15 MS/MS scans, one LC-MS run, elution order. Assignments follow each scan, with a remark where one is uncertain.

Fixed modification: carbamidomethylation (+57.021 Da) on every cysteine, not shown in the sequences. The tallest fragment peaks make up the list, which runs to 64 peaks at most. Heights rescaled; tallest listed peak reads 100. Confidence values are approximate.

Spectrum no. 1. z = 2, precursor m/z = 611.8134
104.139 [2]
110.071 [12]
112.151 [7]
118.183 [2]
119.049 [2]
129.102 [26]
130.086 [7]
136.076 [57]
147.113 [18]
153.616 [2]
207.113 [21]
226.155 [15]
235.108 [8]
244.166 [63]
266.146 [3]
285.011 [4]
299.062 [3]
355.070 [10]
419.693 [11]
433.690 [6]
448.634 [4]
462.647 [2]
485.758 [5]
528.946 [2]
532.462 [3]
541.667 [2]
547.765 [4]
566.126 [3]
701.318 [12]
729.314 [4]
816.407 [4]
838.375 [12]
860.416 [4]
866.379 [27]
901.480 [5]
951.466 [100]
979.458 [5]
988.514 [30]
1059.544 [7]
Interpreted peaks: 147.113 [y(1)], 244.166 [y(2)], 866.379 [b(8)], 979.458 [b(9)], 129.102 [y(1)-H2O], 130.086 [y(1)-NH3], 226.155 [y(2)-H2O], 838.375 [a(8)], 951.466 [a(9)]
Likeliest peptide: M[Oxidation]VSM[Oxidation]TNAVLPK (uncertain)

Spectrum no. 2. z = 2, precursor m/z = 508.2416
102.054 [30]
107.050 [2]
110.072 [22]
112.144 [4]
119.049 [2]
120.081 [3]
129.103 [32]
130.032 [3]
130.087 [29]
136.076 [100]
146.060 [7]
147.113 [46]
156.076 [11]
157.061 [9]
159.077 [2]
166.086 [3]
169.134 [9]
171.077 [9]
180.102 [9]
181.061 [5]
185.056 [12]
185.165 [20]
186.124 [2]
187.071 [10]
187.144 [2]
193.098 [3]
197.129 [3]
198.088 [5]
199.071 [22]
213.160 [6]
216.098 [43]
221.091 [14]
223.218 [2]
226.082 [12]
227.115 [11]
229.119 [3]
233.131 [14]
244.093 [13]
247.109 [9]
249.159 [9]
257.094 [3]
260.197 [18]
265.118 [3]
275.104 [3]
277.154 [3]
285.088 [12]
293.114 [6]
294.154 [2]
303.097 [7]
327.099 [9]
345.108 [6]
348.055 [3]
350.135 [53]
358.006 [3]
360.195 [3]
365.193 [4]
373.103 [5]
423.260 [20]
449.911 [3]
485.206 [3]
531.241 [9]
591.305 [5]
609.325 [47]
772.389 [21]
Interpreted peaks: 147.113 [y(1)], 260.197 [y(2)], 423.260 [y(3)], 609.325 [y(5)], 772.389 [y(6)], 244.093 [b(2)], 129.103 [y(1)-H2O], 130.087 [y(1)-NH3], 226.082 [b(2)-H2O], 216.098 [a(2)], 159.077 [internal GE-CO], 187.071 [internal GE], 193.098 [internal YG-CO], 221.091 [internal YG], 249.159 [internal YL-CO], 265.118 [internal EY-CO], 275.104 [internal EY-H2O], 277.154 [internal YL], 293.114 [internal EY], 350.135 [internal EYG], 102.054 [imm. E], 136.076 [imm. Y]
Likeliest peptide: NEYGEYLK (favoured)

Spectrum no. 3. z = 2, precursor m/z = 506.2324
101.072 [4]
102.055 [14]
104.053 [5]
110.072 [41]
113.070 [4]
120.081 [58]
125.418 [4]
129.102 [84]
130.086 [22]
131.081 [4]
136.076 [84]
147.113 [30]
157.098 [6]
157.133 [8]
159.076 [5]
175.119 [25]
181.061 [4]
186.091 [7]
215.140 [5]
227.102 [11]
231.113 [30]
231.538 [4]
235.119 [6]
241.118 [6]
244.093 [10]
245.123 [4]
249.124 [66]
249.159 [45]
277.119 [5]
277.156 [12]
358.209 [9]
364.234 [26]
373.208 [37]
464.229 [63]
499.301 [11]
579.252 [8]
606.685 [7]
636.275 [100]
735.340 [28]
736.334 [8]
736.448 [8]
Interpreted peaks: 175.119 [y(1)], 464.229 [y(4)], 579.252 [y(5)], 636.275 [y(6)], 735.340 [y(7)], 277.119 [b(2)], 245.123 [y(2)-NH3], 102.055 [a(1)], 249.124 [a(2)], 129.102 [internal VG-CO], 157.098 [internal VG], 244.093 [internal GDA], 104.053 [imm. M], 120.081 [imm. F]
Likeliest peptide: EFVGDAMSR (probable)

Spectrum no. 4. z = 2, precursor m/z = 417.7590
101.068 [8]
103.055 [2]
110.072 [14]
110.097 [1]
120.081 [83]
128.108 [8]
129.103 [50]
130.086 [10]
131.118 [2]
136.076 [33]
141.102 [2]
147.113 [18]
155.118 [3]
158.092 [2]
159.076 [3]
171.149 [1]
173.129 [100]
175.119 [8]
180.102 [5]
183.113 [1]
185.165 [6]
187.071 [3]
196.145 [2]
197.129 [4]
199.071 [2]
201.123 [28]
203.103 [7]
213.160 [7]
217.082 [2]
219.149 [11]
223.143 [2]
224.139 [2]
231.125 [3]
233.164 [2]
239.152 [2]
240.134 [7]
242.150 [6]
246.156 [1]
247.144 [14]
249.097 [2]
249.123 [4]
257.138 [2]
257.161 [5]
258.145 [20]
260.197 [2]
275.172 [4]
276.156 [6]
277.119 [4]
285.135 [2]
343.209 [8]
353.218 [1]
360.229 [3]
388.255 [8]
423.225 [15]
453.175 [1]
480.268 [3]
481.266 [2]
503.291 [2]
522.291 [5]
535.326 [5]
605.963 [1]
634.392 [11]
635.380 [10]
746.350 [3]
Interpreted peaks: 147.113 [y(1)], 275.172 [y(2)], 388.255 [y(3)], 535.326 [y(4)], 634.392 [y(5)], 201.123 [b(2)], 129.103 [y(1)-H2O], 130.086 [y(1)-NH3], 257.161 [y(2)-H2O], 258.145 [y(2)-NH3], 183.113 [b(2)-H2O], 173.129 [a(2)], 219.149 [internal VF-CO], 242.150 [internal LQ], 247.144 [internal VF], 360.229 [internal VFL], 120.081 [imm. F]
Likeliest peptide: TVVFLQK (probable)

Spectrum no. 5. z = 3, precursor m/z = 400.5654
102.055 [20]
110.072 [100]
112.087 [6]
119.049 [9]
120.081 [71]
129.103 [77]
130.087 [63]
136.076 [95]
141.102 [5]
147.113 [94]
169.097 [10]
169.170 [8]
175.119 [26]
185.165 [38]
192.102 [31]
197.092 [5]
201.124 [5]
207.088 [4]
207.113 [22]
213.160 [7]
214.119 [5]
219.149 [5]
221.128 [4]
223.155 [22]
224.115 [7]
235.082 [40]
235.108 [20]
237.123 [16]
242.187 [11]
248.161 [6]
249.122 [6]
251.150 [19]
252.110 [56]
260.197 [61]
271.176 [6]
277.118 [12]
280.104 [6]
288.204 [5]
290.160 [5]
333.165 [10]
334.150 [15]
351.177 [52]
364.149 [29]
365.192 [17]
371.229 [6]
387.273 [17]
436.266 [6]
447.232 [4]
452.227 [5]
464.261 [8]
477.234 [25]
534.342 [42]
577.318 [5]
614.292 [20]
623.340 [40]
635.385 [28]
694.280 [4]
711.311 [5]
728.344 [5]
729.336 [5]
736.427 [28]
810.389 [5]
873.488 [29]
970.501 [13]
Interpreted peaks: 147.113 [y(1)], 260.197 [y(2)], 623.340 [y(5)], 736.427 [y(6)], 873.488 [y(7)], 213.160 [b(2)], 464.261 [b(4)], 129.103 [y(1)-H2O], 130.087 [y(1)-NH3], 242.187 [y(2)-H2O], 371.229 [y(3)-H2O], 970.501 [y(8)-NH3], 447.232 [b(4)-NH3], 185.165 [a(2)], 436.266 [a(4)], 351.177 [internal VNH], 364.149 [internal SFE], 365.192 [internal NHI], 452.227 [internal NHIS], 477.234 [internal ISFE], 102.055 [imm. E], 110.072 [imm. H], 120.081 [imm. F]
Likeliest peptide: IVNHISFEIK (probable)

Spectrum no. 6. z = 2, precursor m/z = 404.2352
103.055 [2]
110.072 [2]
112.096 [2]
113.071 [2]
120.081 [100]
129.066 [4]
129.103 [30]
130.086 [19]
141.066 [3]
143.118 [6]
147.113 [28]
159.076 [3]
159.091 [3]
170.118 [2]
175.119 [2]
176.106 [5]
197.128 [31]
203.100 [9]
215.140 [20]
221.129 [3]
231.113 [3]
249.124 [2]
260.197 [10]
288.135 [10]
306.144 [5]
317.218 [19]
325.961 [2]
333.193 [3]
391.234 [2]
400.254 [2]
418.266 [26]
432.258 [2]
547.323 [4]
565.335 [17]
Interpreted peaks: 147.113 [y(1)], 260.197 [y(2)], 317.218 [y(3)], 418.266 [y(4)], 565.335 [y(5)], 129.103 [y(1)-H2O], 130.086 [y(1)-NH3], 400.254 [y(4)-H2O], 547.323 [y(5)-H2O], 215.140 [a(2)], 141.066 [internal TG-H2O], 159.076 [internal TG], 221.129 [internal FT-CO], 231.113 [internal FT-H2O], 249.124 [internal FT], 288.135 [internal FTG-H2O], 306.144 [internal FTG], 120.081 [imm. F]
Likeliest peptide: ELFTGLK (probable)

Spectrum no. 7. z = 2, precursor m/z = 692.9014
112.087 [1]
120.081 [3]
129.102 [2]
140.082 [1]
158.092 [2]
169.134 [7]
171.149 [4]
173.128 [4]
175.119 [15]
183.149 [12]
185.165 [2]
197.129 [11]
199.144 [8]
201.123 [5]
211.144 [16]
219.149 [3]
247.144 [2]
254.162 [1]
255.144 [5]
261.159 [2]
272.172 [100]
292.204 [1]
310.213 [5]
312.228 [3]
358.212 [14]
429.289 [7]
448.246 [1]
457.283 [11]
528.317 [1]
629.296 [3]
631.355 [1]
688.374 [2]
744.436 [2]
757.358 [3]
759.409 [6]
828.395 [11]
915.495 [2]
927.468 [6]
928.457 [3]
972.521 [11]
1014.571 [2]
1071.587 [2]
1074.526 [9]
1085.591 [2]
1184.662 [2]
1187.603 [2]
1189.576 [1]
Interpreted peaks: 175.119 [y(1)], 744.436 [y(7)], 1014.571 [y(11)], 1085.591 [y(12)], 1184.662 [y(13)], 201.123 [b(2)], 158.092 [y(1)-NH3], 173.128 [a(2)], 112.087 [imm. R-NH3]
Likeliest peptide: TVVAGGGVAANSLLR (favoured)
Probable co-eluting peptide: VPLFVAQGANDPR/2 at m/z 692.37, with 197.129 [b(2)], 272.172 [y(2)], 310.213 [b(3)], 457.283 [b(4)], 629.296 [y(6)], 757.358 [y(7)], 828.395 [y(8)], 927.468 [y(9)], 1074.526 [y(10)]

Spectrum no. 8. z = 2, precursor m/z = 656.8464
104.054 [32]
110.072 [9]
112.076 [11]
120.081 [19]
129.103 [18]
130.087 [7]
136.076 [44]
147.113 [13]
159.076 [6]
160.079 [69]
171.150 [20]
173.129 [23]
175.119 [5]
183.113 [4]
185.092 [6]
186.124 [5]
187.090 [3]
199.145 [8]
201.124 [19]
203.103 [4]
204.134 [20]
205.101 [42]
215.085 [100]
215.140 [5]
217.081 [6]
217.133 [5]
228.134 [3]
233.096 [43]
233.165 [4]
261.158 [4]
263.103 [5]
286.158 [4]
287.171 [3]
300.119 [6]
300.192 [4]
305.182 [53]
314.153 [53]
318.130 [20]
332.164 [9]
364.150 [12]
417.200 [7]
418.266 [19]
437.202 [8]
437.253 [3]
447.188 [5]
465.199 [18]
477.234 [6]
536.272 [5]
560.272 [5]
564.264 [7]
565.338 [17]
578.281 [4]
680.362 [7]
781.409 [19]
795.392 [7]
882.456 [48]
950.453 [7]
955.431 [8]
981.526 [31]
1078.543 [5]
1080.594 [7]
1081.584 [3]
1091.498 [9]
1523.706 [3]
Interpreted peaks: 147.113 [y(1)], 204.134 [y(2)], 305.182 [y(3)], 215.140 [b(2)], 564.264 [b(5)], 129.103 [y(1)-H2O], 130.087 [y(1)-NH3], 186.124 [y(2)-H2O], 287.171 [y(3)-H2O], 536.272 [a(5)], 104.054 [imm. M], 136.076 [imm. Y]
Likeliest peptide: LTAYDIALM[Oxidation]TGK (uncertain)
Probable co-eluting peptide: DAYPFGGGLHCATADVYR/3 at m/z 657.30, with 175.119 [y(1)], 437.253 [y(3)], 447.188 [b(4)], 955.431 [y(8)], 1523.706 [y(14)]

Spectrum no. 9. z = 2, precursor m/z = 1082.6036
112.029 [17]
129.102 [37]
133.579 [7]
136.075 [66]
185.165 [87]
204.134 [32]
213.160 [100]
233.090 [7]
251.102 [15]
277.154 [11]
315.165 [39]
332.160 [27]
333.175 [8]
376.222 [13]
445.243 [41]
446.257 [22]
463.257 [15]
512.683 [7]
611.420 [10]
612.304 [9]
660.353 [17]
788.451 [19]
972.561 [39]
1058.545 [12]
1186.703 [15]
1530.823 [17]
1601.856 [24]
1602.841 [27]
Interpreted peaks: -
Likeliest peptide: unassigned

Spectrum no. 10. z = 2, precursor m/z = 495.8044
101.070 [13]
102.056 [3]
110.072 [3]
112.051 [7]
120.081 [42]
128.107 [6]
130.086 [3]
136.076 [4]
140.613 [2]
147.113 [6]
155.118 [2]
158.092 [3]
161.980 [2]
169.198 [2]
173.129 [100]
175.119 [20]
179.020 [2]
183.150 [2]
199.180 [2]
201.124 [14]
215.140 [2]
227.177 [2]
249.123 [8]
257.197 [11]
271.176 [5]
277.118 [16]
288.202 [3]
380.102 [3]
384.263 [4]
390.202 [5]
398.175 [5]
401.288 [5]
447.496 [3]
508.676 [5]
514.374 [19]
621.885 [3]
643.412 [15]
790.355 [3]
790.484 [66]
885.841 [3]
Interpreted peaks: 175.119 [y(1)], 288.202 [y(2)], 401.288 [y(3)], 514.374 [y(4)], 643.412 [y(5)], 790.484 [y(6)], 201.124 [b(2)], 158.092 [y(1)-NH3], 271.176 [y(2)-NH3], 384.263 [y(3)-NH3], 173.129 [a(2)], 199.180 [internal II-CO], 227.177 [internal II], 249.123 [internal FE-CO], 277.118 [internal FE], 390.202 [internal FEI], 102.056 [imm. E], 120.081 [imm. F]
Likeliest peptide: TVFEIILR (favoured) / SIFEIILR (outside chance)
More than one sequence is compatible with the scan.

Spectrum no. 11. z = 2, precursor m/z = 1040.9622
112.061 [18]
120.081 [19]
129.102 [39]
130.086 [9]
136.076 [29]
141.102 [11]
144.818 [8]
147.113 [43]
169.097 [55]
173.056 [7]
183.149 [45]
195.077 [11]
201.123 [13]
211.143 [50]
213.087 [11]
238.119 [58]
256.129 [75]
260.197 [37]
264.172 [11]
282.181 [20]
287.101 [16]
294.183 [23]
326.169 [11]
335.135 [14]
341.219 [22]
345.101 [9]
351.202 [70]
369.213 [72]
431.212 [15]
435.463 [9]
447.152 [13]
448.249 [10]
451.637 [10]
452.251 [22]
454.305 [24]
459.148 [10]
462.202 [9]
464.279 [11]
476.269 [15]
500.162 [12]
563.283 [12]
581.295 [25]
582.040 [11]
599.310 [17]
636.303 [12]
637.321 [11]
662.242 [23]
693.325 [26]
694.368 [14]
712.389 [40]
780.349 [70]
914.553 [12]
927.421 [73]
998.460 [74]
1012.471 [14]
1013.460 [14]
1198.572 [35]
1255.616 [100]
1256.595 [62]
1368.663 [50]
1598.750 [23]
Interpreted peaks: -
Likeliest peptide: not identified

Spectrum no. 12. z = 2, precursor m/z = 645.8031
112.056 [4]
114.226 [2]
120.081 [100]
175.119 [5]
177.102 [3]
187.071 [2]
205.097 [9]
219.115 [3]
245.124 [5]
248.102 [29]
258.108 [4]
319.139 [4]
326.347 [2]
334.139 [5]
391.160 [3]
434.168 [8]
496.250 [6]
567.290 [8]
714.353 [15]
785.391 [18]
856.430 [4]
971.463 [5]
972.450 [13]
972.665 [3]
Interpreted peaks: -
Likeliest peptide: unidentified

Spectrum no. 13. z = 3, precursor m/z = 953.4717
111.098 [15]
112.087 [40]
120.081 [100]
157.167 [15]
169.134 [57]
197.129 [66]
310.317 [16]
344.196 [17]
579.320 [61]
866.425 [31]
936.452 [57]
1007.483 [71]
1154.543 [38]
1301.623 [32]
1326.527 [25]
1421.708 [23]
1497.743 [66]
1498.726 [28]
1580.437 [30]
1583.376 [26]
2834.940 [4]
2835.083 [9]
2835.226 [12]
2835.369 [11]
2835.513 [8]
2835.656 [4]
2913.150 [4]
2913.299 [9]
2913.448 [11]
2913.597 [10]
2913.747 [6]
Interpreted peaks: 579.320 [y(5)], 936.452 [y(9)], 1007.483 [y(10)], 1154.543 [y(11)], 1301.623 [y(12)], 1497.743 [y(14)], 169.134 [internal PV-CO], 197.129 [internal PV], 344.196 [internal PVF], 112.087 [imm. R-NH3], 120.081 [imm. F]
Likeliest peptide: FAGGVSEIVNAGMQPVFFAAGNDGFVTR (uncertain)

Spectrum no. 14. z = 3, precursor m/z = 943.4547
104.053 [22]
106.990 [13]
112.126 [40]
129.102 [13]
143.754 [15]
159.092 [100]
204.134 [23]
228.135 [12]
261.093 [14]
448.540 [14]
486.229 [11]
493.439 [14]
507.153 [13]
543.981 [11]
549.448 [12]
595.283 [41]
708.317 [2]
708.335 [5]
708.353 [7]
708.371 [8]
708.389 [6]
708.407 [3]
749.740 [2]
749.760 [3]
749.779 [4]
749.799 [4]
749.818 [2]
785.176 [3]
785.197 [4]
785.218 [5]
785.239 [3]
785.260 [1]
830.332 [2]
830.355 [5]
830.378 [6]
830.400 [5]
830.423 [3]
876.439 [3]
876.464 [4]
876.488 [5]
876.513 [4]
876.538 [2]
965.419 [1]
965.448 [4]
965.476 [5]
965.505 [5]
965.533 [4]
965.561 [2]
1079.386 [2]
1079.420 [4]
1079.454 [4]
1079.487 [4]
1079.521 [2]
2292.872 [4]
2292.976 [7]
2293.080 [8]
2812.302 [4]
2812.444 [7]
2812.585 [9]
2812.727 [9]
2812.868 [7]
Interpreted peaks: 204.134 [y(2)], 595.283 [y(5)], 708.371 [y(6)], 965.505 [y(9)], 486.229 [b(4)], 830.378 [b(8)], 129.102 [y(1)-H2O], 876.464 [y(8)-H2O], 1079.521 [y(10)-NH3], 104.053 [imm. M], 159.092 [imm. W]
Likeliest peptide: VAWEMGGVMEQISLSNMASVINNYGK (uncertain)

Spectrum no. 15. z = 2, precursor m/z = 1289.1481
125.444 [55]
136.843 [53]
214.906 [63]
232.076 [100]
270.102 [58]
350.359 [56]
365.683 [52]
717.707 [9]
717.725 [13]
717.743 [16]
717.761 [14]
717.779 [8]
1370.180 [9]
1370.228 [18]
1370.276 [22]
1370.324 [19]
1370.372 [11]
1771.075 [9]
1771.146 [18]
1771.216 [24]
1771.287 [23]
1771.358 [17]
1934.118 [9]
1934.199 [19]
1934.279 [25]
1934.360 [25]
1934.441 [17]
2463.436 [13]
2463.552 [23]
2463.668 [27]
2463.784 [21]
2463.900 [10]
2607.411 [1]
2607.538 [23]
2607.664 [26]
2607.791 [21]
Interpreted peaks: -
Likeliest peptide: not identified

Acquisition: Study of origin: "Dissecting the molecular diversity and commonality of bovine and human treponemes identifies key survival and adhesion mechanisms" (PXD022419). Experimental condition: organism: Treponema pedis; material: cell pellet. Enzymatic digestion was performed using trypsin. Source instrument: Q Exactive.